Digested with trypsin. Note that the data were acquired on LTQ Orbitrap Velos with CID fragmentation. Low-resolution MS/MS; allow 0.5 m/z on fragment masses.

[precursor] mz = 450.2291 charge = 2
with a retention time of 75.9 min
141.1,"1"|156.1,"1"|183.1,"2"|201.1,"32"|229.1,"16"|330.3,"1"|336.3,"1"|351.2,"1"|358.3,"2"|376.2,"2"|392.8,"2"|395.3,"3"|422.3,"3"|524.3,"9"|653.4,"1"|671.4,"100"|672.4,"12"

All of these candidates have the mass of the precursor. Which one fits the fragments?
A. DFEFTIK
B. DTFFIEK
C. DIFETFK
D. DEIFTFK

Best fit: C
b and y ions that find a matching peak: 1 for A, 1 for B, 7 for C and 3 for D.

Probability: 99%
Matched peaks:
mz,ion
201.1,a2
229.1,b2
376.2,b3
395.3,y3
524.3,y4
671.4,y5
672.4,y5 13C